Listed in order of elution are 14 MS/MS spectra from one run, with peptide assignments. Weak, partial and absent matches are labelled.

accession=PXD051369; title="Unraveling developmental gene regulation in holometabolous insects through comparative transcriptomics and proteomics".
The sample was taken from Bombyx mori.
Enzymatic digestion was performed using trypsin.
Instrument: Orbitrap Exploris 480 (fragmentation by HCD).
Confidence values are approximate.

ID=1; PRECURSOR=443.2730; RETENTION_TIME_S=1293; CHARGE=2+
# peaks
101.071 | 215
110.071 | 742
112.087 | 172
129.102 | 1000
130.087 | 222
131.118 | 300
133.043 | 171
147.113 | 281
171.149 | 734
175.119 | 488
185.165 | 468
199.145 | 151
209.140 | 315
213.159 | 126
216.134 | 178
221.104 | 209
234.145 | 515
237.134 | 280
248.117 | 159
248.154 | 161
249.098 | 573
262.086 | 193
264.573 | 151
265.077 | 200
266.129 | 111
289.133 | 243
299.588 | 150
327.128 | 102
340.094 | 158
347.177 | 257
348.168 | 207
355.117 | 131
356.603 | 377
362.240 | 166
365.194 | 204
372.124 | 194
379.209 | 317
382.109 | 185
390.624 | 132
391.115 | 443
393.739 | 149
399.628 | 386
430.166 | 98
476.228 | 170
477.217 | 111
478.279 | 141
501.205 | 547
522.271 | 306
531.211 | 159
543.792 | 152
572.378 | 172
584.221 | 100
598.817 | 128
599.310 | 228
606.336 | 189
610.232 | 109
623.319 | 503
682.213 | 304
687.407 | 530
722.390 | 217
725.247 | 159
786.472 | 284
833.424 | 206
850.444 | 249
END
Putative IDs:
1. VVDKPISK - 0.85
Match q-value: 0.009
Protein match: Core Histone H2A/H2B/H3 domain-containing protein (A0A8R2DKR5)
Location: 17-24
Residues whose order the peaks leave open: K4-I6
Assigned peaks: 129.102 y1-H2O, 130.087 y1-NH3, 147.113 y1, 171.149 a2, 199.145 b2, 216.134 y2-H2O, 234.145 y2, 393.739 y7^2+, 572.378 y5, 687.407 y6, 786.472 y7
Likely also present: IQHVQVTC(cam)KSK, 3+, precursor 443.24. Ions: 362.240 y3, 379.209 b3, 478.279 b4, 522.271 y4, 606.336 b5, 623.319 y5, 722.390 y6, 850.444 y7

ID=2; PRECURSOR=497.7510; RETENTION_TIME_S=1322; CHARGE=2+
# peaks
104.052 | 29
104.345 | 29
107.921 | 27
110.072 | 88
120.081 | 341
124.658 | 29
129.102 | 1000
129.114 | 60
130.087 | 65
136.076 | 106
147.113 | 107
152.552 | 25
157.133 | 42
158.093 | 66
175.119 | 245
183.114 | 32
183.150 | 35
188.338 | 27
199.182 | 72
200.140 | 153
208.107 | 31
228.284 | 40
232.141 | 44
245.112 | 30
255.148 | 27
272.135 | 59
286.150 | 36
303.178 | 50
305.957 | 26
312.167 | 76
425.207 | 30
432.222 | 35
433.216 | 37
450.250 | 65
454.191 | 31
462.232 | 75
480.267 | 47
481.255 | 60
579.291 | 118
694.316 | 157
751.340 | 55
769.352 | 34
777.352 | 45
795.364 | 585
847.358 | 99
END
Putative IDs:
1. AKTDEFQR - 0.99
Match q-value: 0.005
Protein match: Coatomer subunit epsilon (COPE, D2Y4R6)
Location: 284-291
Residues whose order the peaks leave open: none
Assigned peaks: 120.081 imm F, 129.114 imm R, 158.093 y1-NH3, 175.119 y1, 183.114 b2-NH3, 200.140 b2, 286.150 y2-NH3, 303.178 y2, 433.216 y3-NH3, 450.250 y3, 462.232 y7^2+, 579.291 y4, 694.316 y5, 777.352 y6-H2O, 795.364 y6

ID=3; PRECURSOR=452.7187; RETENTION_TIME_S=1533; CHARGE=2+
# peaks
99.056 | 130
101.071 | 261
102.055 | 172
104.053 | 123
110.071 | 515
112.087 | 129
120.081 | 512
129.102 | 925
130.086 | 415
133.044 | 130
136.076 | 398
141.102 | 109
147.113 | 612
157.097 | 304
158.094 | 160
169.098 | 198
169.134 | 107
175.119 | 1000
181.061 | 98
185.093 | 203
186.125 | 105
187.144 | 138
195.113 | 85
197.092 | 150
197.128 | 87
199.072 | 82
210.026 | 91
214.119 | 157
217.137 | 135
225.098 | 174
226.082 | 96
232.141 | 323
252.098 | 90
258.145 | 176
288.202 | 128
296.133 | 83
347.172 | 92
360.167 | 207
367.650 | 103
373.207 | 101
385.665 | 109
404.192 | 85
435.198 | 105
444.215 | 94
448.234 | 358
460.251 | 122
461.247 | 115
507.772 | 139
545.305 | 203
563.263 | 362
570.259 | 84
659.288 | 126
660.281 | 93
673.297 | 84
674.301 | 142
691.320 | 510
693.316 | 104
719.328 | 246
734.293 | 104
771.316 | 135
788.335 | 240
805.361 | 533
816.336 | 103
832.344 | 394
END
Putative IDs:
1. VNQDC(cam)IR - 0.98
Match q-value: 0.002
Residues whose order the peaks leave open: none
Assigned peaks: 101.071 imm Q, 112.087 imm R-NH3, 133.044 imm C(cam), 158.094 y1-NH3, 175.119 y1, 186.125 a2, 197.092 b2-NH3, 214.119 b2, 288.202 y2, 448.234 y3, 563.263 y4, 674.301 y5-NH3, 691.320 y5, 788.335 y6-NH3, 805.361 y6

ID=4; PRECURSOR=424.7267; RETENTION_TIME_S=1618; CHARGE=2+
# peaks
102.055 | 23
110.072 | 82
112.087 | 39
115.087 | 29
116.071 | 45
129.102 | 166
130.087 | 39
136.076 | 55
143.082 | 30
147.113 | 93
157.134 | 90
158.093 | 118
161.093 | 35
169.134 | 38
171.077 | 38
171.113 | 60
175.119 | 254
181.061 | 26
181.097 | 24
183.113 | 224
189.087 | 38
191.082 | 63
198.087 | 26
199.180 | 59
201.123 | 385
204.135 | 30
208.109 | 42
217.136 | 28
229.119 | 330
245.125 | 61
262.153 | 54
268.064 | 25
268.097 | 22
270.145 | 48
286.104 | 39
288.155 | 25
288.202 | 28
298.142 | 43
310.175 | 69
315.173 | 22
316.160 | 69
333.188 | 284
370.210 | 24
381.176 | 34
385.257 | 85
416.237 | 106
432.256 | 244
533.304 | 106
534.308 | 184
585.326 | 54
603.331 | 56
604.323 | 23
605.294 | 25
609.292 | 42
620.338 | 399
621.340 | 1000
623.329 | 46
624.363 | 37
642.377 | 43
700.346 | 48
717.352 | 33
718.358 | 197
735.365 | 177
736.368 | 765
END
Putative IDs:
1. LDSTVASR - 0.99
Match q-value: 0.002
Residues whose order the peaks leave open: none
Assigned peaks: 112.087 imm R-NH3, 158.093 y1-NH3, 175.119 y1, 201.123 a2, 229.119 b2, 245.125 y2-NH3, 262.153 y2, 288.155 a3, 298.142 b3-H2O, 316.160 y3-NH3, 333.188 y3, 432.256 y4, 533.304 y5, 620.338 y6, 717.352 y7-H2O, 735.365 y7

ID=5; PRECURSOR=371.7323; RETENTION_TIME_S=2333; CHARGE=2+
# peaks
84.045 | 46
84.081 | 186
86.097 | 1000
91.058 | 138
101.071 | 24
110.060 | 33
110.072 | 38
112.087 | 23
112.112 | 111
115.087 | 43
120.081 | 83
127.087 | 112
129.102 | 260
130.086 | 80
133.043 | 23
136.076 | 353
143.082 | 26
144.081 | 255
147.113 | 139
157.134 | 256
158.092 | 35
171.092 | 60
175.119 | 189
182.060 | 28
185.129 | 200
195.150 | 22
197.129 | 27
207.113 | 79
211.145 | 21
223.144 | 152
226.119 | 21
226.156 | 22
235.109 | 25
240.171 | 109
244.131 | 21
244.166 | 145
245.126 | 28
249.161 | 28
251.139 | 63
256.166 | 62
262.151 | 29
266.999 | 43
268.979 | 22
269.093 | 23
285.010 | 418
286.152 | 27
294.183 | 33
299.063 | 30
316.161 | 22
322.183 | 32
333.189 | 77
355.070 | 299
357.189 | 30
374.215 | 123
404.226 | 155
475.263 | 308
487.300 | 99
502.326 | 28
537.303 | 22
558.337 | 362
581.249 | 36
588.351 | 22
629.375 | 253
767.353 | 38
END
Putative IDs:
1. LAALAQR - 0.80
Assigned peaks: 84.045 imm Q-NH3, 86.097 imm L/I, 101.071 imm Q, 112.087 imm R-NH3, 157.134 a2, 158.092 y1-NH3, 175.119 y1, 185.129 b2, 256.166 b3, 286.152 y2-NH3, 357.189 y3-NH3, 374.215 y3, 487.300 y4, 558.337 y5, 629.375 y6

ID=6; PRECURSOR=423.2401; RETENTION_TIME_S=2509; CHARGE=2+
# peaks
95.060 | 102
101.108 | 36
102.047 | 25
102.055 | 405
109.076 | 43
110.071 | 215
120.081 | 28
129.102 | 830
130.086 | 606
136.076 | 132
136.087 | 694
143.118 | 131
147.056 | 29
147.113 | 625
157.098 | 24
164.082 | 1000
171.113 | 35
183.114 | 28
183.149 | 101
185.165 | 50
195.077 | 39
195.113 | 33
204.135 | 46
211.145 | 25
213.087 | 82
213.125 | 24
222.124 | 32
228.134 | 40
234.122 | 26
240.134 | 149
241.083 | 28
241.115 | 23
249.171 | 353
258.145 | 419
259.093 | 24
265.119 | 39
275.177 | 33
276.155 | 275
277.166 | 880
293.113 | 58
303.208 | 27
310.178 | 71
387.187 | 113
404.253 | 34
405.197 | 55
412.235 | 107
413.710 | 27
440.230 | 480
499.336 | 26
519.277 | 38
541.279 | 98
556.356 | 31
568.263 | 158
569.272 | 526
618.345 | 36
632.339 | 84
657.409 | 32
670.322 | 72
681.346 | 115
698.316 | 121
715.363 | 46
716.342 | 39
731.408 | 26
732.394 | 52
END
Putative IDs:
1. LNVDTVGK - 0.95
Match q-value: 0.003
Protein match: Kinesin-like protein (100144600, A1E129)
Location: 582-589
Residues whose order the peaks leave open: none
Assigned peaks: 101.108 imm K, 129.102 y1-H2O, 130.086 y1-NH3, 147.113 y1, 204.135 y2, 228.134 b2, 303.208 y3, 310.178 b3-NH3, 404.253 y4, 519.277 y5, 618.345 y6, 681.346 b7-H2O, 715.363 y7-NH3, 732.394 y7

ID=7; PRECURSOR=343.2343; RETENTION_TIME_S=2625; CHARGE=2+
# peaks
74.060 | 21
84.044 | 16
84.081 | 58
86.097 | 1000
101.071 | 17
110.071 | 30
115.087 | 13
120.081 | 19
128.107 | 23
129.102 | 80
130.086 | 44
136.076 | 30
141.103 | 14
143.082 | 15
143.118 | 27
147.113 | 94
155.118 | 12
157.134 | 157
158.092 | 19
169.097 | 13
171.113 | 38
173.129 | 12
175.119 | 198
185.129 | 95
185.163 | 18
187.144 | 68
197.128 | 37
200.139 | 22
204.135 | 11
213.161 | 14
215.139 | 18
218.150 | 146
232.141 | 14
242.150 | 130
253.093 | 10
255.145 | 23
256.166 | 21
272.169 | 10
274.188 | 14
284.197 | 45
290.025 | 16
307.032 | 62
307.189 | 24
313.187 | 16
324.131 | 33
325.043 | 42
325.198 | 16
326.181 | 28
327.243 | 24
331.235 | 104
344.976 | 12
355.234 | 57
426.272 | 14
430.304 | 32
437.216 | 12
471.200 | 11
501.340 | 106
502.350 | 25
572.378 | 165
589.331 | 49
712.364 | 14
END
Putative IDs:
1. IAAVIAK - 0.45
2. LAAVIAK - 0.45
Assigned peaks (first sequence): 84.081 imm K-NH3, 86.097 imm L/I, 115.087 int. AA-CO, 129.102 y1-H2O, 130.086 y1-NH3, 143.082 int. AA, 143.118 int. AV-CO, 147.113 y1, 157.134 a2, 171.113 int. AV, 185.129 b2, 200.139 y2-H2O, 213.161 int. VI, 218.150 y2, 242.150 int. AAV, 256.166 b3, 284.197 int. AVI, 331.235 y3, 355.234 b4, 430.304 y4, 501.340 y5, 572.378 y6

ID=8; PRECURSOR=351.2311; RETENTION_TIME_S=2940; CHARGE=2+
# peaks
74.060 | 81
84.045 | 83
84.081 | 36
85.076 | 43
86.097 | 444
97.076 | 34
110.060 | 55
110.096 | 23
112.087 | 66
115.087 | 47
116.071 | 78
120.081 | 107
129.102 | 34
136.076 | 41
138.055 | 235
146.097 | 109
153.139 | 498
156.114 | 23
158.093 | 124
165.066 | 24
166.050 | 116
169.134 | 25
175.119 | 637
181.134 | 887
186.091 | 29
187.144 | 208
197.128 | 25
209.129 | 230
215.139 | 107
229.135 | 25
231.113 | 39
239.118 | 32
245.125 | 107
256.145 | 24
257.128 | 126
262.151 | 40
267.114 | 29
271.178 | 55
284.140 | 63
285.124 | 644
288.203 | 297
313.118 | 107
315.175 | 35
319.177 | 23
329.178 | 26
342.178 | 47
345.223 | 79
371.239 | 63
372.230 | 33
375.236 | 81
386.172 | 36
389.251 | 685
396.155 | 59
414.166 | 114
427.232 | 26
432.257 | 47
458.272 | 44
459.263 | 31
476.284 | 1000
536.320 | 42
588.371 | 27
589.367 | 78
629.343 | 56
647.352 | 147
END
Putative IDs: unassigned

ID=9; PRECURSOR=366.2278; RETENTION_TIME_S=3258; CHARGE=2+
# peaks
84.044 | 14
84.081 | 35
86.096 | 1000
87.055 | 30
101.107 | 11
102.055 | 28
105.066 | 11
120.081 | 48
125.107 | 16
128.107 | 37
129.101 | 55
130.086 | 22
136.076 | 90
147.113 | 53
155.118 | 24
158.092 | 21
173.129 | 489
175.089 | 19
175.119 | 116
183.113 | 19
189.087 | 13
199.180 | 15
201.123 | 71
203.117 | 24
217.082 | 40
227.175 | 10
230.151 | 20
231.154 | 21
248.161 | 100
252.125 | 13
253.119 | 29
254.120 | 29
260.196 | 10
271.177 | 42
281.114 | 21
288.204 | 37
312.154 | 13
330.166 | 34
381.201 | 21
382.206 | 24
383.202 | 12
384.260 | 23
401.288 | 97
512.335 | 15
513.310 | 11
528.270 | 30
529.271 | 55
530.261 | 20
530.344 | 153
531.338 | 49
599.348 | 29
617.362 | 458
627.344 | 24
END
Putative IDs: none found

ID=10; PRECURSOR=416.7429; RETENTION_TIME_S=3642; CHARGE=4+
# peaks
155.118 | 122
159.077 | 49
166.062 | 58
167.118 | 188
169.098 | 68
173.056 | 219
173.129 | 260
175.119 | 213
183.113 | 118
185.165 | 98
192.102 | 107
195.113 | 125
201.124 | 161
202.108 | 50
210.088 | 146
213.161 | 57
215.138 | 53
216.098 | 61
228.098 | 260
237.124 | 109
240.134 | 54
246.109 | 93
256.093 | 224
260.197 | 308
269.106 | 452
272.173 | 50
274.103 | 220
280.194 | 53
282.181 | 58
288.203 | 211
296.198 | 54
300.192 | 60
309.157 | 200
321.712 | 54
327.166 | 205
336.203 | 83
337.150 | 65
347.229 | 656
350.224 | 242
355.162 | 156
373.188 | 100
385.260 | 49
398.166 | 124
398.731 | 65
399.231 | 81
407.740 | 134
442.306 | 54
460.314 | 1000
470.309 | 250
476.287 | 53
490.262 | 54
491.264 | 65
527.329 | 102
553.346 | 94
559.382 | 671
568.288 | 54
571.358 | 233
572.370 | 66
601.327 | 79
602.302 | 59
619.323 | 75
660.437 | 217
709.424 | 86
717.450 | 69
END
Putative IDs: none found

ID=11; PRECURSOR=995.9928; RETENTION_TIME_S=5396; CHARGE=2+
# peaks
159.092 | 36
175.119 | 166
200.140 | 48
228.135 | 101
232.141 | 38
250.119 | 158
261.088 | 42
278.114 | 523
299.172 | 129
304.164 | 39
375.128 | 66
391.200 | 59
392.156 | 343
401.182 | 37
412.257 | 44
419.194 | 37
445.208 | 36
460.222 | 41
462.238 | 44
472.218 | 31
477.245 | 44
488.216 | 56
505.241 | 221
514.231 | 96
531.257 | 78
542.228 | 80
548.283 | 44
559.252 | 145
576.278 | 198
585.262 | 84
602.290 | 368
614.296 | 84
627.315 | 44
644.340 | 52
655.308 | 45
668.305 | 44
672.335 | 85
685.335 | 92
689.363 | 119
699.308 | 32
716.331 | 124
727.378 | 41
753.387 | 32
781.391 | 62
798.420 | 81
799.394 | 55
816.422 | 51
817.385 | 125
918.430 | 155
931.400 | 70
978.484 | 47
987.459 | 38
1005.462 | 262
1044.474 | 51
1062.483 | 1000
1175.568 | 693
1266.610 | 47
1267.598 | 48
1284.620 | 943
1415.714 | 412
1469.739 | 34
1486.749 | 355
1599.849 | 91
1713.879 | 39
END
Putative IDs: unidentified

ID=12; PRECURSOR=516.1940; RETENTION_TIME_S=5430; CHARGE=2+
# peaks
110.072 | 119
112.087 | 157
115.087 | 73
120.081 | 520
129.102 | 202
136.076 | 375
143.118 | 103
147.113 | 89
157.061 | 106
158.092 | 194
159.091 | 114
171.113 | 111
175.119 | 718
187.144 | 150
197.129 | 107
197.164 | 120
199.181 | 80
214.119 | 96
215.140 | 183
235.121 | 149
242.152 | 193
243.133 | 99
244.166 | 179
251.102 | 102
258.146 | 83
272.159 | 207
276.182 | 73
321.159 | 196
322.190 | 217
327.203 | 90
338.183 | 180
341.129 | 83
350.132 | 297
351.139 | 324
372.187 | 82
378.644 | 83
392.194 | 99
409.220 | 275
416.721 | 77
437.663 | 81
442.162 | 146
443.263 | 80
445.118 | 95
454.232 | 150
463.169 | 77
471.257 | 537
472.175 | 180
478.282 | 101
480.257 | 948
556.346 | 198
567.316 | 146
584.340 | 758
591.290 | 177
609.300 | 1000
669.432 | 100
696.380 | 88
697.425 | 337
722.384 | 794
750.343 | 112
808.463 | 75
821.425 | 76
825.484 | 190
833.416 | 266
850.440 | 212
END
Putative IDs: unassigned
Seems to contain ions of: KENVLLQLEAAYR, 3+, precursor 516.29. Ions: 175.119 y1, 258.146 b2, 338.183 y2, 372.187 b3, 409.220 y3, 471.257 b4, 480.257 y4, 584.340 b5, 609.300 y5, 697.425 b6, 722.384 y6, 825.484 b7, 850.440 y7

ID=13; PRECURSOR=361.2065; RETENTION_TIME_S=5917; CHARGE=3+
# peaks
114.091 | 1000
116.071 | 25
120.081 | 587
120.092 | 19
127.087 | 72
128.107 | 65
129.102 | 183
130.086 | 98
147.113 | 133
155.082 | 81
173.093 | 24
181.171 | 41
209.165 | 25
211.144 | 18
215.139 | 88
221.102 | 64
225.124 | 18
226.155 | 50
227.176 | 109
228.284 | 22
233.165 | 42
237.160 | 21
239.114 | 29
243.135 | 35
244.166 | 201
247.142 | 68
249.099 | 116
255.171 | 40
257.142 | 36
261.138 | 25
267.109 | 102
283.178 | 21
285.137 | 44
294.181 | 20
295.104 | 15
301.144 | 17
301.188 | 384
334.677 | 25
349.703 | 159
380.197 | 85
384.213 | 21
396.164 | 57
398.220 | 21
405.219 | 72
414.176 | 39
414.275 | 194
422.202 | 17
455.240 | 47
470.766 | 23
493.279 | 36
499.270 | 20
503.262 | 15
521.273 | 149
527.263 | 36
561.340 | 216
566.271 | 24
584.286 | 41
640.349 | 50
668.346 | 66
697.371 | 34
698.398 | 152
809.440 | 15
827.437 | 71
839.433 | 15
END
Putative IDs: none found

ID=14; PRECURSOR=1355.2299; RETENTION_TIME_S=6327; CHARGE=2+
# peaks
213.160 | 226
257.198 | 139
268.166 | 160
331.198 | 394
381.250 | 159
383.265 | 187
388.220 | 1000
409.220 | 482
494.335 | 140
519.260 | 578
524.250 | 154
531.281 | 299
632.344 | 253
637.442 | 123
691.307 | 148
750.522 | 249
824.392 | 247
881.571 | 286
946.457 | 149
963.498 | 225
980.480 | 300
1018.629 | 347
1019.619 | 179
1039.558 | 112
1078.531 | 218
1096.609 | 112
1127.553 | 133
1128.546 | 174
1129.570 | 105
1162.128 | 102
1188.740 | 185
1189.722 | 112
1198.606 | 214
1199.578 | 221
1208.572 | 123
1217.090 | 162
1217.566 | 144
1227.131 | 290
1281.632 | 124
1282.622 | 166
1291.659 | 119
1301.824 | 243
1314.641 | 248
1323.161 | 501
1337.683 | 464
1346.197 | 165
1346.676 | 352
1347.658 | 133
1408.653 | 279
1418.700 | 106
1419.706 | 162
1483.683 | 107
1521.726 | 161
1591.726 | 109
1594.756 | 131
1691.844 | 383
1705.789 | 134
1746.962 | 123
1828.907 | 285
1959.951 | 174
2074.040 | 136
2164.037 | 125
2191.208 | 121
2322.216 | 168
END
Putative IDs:
1. KKPVALLMHGLLGSADDW(ox)LLM(ox)GPSK - 0.90
Protein match: Egg-specific protein (693022, Q17219)
Location: 232-256
Residues whose order the peaks leave open: P3-L6, G10-L11, G13-D16, W18-M21, P23-K25
Assigned peaks: 257.198 b2, 268.166 int. PVA, 331.198 y3, 381.250 int. PVAL, 388.220 y4, 494.335 int. PVALL, 637.442 b6, 750.522 b7, 881.571 b8, 946.457 y8-NH3, 963.498 y8, 980.480 y18^2+, 1018.629 b9, 1078.531 y9, 1188.740 b11, 1227.131 y23^2+, 1301.824 b12, 1408.653 y13, 1521.726 y14, 1691.844 y16, 1746.962 b17, 1828.907 y17, 1959.951 y18, 2322.216 b21